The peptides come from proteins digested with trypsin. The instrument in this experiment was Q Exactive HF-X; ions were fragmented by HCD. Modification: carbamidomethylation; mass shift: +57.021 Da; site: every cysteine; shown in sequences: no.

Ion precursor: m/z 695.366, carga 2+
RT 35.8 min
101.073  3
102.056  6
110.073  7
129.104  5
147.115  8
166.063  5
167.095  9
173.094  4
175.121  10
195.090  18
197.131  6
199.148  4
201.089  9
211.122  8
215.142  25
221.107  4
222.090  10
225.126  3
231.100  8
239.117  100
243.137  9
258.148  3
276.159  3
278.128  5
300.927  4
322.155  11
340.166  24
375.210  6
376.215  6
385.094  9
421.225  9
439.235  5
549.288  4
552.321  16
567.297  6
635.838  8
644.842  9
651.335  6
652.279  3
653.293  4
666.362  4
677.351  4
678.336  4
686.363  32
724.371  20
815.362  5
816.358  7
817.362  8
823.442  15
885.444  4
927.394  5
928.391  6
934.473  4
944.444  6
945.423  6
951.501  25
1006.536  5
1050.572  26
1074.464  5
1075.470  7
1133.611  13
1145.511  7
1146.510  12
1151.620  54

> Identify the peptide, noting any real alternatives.
THTVQVGDTLYR (0.90)

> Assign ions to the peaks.
immonium Q 101.073, immonium H 110.073, y1 175.121, internal TL-18 197.131, a2 211.122, internal TL 215.142, b2-18 221.107, b2 239.117, b3-18 322.155, b3 340.166, b4-18 421.225, b4 439.235, b5-18 549.288, y4 552.321, b5 567.297, y11-18(2+) 635.838, y11(2+) 644.842, b6 666.362, prec-18(2+) 686.363, y6 724.371, y7 823.442, y8-17 934.473, y8 951.501, y9 1050.572, y10-18 1133.611, y10 1151.620

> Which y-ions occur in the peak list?
y1, y4, y6, y7, y8, y9, y10 and y11.

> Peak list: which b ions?
b2, b3, b4, b5 and b6.